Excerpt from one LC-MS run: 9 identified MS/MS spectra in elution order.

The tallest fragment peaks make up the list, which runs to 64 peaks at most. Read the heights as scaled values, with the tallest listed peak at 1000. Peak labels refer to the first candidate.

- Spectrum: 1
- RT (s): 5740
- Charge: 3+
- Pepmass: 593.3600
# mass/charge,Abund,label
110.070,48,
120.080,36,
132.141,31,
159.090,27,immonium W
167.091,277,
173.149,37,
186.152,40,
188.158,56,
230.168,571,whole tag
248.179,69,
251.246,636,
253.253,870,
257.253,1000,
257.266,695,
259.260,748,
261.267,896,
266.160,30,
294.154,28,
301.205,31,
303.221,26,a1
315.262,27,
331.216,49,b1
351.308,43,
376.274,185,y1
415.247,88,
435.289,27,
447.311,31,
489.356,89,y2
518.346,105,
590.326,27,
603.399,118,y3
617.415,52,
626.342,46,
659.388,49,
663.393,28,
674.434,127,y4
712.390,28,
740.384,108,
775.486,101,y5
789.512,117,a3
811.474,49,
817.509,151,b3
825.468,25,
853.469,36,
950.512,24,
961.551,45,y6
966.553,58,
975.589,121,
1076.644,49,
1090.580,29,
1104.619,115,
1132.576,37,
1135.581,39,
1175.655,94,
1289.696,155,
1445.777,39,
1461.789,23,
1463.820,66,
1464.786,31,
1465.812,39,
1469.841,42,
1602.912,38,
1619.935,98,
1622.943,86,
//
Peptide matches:
* (tmt)-TK(tmt)EWTANLK(tmt) [fairly high, 90%]
Precursor neutral mass: 1777.058 Da

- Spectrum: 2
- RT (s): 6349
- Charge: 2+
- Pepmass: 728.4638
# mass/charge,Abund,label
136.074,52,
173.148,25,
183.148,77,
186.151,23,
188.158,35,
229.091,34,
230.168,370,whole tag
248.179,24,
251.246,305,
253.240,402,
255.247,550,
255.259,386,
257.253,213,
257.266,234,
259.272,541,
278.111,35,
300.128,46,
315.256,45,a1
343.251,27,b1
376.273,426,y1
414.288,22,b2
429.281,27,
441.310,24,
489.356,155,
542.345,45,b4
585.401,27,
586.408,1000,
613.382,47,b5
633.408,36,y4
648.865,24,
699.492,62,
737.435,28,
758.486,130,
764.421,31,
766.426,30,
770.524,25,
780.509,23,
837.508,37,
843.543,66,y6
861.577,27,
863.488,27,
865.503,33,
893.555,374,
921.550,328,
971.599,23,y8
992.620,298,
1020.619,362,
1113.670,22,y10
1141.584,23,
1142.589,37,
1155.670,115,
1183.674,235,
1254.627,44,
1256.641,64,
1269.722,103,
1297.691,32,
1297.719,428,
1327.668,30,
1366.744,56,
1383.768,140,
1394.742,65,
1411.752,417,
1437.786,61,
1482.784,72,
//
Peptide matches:
* (tmt)-IAAGAPIGTVK(tmt) [fairly high, 90%]
Precursor neutral mass: 1454.913 Da
Apparently also in the isolation window: (tmt)-GK(tmt)NYVYNNAIPIK(tmt)/3 at m/z 727.77, with 489.356 is y2, 586.408 is y3, 699.492 is y4, 758.486 is b3, 770.524 is y5, 921.550 is b4, 1020.619 is b5, 1183.674 is b6, 1297.719 is b7, 1411.752 is b8

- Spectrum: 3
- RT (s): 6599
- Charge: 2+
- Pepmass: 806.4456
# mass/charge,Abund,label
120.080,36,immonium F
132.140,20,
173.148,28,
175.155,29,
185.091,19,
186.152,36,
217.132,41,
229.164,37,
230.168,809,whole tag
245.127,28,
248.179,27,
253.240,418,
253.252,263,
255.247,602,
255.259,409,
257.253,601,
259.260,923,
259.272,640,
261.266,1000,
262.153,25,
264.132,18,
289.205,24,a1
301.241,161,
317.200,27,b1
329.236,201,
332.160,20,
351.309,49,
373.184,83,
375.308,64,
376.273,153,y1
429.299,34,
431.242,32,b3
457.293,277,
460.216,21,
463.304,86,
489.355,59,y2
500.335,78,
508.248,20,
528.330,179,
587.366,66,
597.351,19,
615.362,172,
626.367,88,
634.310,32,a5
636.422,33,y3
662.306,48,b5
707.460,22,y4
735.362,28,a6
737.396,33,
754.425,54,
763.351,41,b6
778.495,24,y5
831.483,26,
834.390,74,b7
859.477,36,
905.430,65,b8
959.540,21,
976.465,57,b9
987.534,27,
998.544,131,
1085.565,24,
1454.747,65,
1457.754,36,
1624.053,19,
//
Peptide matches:
* (tmt)-SGGAC(cam)TAAAFLK(tmt) [fairly high, 90%]
Precursor neutral mass: 1610.877 Da

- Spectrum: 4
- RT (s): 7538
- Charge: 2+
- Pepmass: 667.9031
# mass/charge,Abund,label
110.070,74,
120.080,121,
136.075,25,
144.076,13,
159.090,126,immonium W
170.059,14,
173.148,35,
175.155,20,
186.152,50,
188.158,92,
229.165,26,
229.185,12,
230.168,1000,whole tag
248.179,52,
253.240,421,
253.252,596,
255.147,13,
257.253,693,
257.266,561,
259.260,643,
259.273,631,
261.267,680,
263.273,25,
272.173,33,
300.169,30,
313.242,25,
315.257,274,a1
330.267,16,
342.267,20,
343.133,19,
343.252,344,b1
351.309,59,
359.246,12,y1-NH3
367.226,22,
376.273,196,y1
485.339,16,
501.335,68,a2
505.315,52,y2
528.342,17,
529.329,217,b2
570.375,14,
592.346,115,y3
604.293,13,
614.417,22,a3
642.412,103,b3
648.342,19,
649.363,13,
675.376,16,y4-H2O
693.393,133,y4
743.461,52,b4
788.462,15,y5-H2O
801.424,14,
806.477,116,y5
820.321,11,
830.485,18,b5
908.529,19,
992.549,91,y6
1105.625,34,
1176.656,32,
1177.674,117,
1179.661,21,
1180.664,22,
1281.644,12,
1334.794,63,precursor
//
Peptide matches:
* (tmt)-LWLTSEK(tmt) [high, 99%]
Precursor neutral mass: 1333.792 Da

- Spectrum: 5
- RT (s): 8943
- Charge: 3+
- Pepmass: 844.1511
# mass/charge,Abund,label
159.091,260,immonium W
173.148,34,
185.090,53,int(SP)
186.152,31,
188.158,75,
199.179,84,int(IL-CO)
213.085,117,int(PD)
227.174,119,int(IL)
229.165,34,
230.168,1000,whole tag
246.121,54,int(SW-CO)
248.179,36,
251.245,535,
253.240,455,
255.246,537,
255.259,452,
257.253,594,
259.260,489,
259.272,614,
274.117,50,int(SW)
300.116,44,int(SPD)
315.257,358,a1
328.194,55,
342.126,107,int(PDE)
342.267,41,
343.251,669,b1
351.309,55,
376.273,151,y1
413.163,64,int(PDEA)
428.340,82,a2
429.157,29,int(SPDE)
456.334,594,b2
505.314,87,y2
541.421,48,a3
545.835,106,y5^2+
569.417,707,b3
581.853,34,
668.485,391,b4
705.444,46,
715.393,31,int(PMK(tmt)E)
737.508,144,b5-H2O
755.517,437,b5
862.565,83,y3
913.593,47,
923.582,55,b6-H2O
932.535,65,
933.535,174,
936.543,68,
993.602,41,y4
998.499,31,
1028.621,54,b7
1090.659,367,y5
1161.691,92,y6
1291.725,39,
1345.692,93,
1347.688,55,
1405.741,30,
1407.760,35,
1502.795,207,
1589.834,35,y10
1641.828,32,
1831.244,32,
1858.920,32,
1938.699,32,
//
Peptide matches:
* (tmt)-IILVSWSPDEAPMK(tmt)EK(tmt) [high, 99%]
Precursor neutral mass: 2529.431 Da

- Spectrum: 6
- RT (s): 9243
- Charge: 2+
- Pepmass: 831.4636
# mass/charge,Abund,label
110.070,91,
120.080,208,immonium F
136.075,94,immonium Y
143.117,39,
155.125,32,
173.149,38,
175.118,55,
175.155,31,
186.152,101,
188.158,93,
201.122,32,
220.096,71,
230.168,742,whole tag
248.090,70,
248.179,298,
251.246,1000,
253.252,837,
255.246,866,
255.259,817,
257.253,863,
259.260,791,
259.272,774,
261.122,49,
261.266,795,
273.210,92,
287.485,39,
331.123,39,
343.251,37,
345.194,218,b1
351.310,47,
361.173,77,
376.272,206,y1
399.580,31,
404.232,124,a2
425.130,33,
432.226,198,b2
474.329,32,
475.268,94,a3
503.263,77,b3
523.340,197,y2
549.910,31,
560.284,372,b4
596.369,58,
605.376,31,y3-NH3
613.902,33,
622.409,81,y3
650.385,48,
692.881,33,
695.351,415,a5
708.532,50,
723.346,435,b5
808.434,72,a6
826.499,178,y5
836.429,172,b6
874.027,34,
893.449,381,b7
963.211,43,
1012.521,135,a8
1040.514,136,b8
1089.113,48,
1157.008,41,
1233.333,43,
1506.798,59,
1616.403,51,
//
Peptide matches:
* (tmt)-DSAGYIGFVFK(tmt) [high, 99%]
Precursor neutral mass: 1660.913 Da

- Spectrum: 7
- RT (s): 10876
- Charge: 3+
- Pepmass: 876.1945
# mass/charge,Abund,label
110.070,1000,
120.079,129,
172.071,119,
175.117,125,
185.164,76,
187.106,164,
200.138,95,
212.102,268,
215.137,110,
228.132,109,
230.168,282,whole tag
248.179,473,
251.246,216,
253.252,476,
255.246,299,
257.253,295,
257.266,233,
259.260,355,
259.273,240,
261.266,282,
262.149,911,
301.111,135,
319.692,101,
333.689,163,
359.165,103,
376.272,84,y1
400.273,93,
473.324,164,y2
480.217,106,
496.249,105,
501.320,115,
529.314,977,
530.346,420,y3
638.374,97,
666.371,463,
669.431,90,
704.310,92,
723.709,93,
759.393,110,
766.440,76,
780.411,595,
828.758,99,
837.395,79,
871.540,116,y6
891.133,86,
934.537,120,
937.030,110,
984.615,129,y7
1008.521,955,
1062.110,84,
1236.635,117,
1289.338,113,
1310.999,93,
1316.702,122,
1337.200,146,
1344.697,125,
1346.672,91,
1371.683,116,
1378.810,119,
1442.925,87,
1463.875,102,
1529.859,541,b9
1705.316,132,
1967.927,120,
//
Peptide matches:
* (tmt)-IIK(tmt)NEVDMQILDLLGPK(tmt) [fairly high, 90%]
Precursor neutral mass: 2625.562 Da

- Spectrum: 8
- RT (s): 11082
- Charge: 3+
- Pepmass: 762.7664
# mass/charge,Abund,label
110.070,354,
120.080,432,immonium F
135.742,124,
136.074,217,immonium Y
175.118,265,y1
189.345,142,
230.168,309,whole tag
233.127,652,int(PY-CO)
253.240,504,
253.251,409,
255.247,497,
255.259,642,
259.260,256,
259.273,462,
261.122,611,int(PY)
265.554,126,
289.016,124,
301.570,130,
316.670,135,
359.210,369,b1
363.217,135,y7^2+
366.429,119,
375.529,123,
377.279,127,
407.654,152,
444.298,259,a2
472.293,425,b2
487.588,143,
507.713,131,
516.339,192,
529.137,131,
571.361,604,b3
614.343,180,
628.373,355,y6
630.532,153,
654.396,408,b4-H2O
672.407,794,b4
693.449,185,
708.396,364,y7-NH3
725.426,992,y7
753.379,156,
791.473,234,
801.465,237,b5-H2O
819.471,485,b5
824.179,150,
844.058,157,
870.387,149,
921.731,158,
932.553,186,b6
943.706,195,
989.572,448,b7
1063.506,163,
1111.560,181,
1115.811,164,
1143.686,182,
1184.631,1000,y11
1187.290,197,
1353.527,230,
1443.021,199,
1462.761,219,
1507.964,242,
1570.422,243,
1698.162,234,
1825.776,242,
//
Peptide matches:
* (tmt)-EIVTFLGIPYAQPPVGSLR [high, 99%]
Precursor neutral mass: 2285.277 Da

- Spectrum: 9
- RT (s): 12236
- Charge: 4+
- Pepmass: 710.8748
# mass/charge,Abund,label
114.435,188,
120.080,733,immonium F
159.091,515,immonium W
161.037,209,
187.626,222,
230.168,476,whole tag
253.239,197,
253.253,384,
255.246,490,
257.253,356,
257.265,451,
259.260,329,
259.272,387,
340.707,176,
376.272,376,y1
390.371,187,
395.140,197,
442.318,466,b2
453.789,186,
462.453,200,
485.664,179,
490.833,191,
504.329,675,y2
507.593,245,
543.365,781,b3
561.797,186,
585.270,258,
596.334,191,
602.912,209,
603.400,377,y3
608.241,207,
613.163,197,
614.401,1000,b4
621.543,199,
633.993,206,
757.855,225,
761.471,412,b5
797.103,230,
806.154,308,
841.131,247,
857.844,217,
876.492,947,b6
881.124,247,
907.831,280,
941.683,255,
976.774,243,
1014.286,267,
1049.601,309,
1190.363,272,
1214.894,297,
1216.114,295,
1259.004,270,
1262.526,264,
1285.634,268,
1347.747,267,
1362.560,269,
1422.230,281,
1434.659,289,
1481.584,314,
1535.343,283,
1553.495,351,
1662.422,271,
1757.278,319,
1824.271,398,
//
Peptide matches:
* (tmt)-LVTAFDTVEDFWGLYNHVQK(tmt) [fairly high, 90%]
Precursor neutral mass: 2839.470 Da

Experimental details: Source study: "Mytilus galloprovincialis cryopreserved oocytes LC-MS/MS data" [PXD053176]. Derived from Mytilus galloprovincialis. Sample details: material: oocytes; multiplexed conditions: seawater control, DMSO 1.5 M, ethylene glycol 1.5 M, each cryoprotectant with flash freezing or monitored slow freezing; fraction: 7. The enzyme used for digestion was trypsin. Instrument of acquisition: LTQ Orbitrap Elite.